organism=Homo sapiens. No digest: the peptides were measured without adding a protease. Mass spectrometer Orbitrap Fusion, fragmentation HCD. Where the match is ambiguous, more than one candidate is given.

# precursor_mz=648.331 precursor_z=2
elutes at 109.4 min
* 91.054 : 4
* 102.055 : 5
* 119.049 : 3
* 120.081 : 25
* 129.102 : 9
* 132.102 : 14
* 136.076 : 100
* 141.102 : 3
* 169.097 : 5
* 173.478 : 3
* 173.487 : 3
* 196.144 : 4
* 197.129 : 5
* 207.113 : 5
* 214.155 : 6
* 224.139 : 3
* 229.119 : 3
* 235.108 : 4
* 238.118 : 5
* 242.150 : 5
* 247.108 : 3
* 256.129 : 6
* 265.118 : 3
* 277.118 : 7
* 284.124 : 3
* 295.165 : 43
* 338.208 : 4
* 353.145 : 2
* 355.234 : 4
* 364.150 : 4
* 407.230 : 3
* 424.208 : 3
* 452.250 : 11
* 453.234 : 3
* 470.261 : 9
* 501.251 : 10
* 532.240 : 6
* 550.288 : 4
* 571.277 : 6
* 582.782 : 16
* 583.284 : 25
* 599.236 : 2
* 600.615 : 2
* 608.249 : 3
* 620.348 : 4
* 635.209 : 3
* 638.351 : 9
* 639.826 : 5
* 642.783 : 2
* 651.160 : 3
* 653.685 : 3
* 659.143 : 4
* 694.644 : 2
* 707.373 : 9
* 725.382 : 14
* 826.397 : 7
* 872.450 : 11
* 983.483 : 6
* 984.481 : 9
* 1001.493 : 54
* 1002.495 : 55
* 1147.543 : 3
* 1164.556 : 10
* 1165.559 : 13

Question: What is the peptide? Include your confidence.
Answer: QLLDPASFEYL [0.99]

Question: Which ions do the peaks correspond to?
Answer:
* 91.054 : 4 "unassigned"
* 102.055 : 5 "immonium E"
* 119.049 : 3 "unassigned"
* 120.081 : 25 "immonium F"
* 129.102 : 9 "unassigned"
* 132.102 : 14 "y1"
* 136.076 : 100 "immonium Y"
* 141.102 : 3 "int PA-CO"
* 169.097 : 5 "int PA"
* 173.478 : 3 "unassigned"
* 173.487 : 3 "unassigned"
* 196.144 : 4 "unassigned"
* 197.129 : 5 "unassigned"
* 207.113 : 5 "int SF-CO"
* 214.155 : 6 "a2"
* 224.139 : 3 "b2-H2O"
* 229.119 : 3 "int LD"
* 235.108 : 4 "int SF"
* 238.118 : 5 "int PAS-H2O"
* 242.150 : 5 "b2"
* 247.108 : 3 "unassigned"
* 256.129 : 6 "int PAS"
* 265.118 : 3 "unassigned"
* 277.118 : 7 "int FE"
* 284.124 : 3 "int DPA"
* 295.165 : 43 "y2"
* 338.208 : 4 "b3-NH3"
* 353.145 : 2 "unassigned"
* 355.234 : 4 "b3"
* 364.150 : 4 "int SFE"
* 407.230 : 3 "unassigned"
* 424.208 : 3 "y3"
* 452.250 : 11 "b4-H2O"
* 453.234 : 3 "b4-NH3"
* 470.261 : 9 "b4"
* 501.251 : 10 "unassigned"
* 532.240 : 6 "int PASFE"
* 550.288 : 4 "b5-NH3"
* 571.277 : 6 "y4"
* 582.782 : 16 "unassigned"
* 583.284 : 25 "unassigned"
* 599.236 : 2 "unassigned"
* 600.615 : 2 "unassigned"
* 608.249 : 3 "unassigned"
* 620.348 : 4 "unassigned"
* 635.209 : 3 "unassigned"
* 638.351 : 9 "b6"
* 639.826 : 5 "unassigned"
* 642.783 : 2 "unassigned"
* 651.160 : 3 "unassigned"
* 653.685 : 3 "unassigned"
* 659.143 : 4 "unassigned"
* 694.644 : 2 "unassigned"
* 707.373 : 9 "b7-H2O"
* 725.382 : 14 "b7"
* 826.397 : 7 "y7"
* 872.450 : 11 "b8"
* 983.483 : 6 "b9-H2O"
* 984.481 : 9 "unassigned"
* 1001.493 : 54 "b9"
* 1002.495 : 55 "b9 M+1"
* 1147.543 : 3 "unassigned"
* 1164.556 : 10 "b10"
* 1165.559 : 13 "b10 M+1"